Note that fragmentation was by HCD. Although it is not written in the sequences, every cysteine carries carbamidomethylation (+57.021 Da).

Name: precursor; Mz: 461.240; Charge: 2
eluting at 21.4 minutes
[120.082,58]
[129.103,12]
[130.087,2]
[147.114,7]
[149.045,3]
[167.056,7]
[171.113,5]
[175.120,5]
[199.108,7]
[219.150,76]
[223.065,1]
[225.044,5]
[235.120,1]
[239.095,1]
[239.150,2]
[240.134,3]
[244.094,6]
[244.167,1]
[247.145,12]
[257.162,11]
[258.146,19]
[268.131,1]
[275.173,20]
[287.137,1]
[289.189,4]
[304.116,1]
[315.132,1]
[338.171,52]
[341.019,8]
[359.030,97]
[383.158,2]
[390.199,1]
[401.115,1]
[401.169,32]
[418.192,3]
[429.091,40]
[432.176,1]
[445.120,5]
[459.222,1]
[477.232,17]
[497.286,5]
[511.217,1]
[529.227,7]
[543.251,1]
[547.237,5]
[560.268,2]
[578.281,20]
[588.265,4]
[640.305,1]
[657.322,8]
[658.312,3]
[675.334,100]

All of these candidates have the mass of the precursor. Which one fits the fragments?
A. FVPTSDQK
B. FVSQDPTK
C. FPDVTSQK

Best fit: A

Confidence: confident
Peak assignments: imm(F) = 120.082; y1-H2O = 129.103; y1-NH3 = 130.087; y1 = 147.114; internal PT-CO = 171.113; internal PT = 199.108; a2 = 219.150; internal DQ = 244.094; b2 = 247.145; y2-H2O = 257.162; y2-NH3 = 258.146; y2 = 275.173; internal TSD = 304.116; y6 2+ = 338.171; y3 = 390.199; internal PTSD = 401.169; internal TSDQ = 432.176; y4-H2O = 459.222; y4 = 477.232; internal PTSDQ = 529.227; y5-H2O = 560.268; y5 = 578.281; y6-H2O = 657.322; y6-NH3 = 658.312; y6 = 675.334